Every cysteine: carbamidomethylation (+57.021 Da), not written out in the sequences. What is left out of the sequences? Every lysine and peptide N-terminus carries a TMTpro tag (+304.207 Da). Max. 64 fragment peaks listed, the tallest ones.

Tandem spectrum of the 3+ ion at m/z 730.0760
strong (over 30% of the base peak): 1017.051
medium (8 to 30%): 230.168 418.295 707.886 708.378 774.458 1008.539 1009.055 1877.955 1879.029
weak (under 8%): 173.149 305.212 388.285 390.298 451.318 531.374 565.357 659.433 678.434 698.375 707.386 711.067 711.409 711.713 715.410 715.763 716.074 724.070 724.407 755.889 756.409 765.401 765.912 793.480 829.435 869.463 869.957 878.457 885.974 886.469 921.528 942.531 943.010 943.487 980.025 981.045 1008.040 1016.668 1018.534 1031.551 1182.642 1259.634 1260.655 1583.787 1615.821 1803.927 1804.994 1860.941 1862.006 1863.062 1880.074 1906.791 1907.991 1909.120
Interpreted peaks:
mz,ion
451.318,y1
565.357,y2
678.434,y3
793.480,y4
707.886,y9 2+
765.401,y10 2+
829.435,y11 2+
885.974,y12 2+
418.295,b1
531.374,b2
659.433,b3
774.458,b4
921.528,b5
1182.642,b7
698.375,b9 2+
755.889,b10 2+
869.463,b12 2+
756.409,y10-H2O 2+
390.298,a1
724.070,prec-H2O 3+
724.407,prec-NH3 3+
305.212,cleaved tag
869.957,b12 2+ isotope
886.469,y12 2+ isotope
Putative peptide: LLQDFFNGRDLNK, probability 0.99
Modifications: only the fixed ones | Molecular formula: C87[13C]14H160N22[15N]4O27 | Monoisotopic mass: 2187.2297 Da | Explained intensity: 30% | Bond coverage: 10 of 12 | Neutral mass: 2187.206 Da | Order taken from the database: F6-N7, G8-R9

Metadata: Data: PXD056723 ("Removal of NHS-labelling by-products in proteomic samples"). Species in the dataset: Homo sapiens and Bos taurus. Proteins were subjected to digestion with trypsin. Instrument and fragmentation method: Orbitrap Ascend, HCD.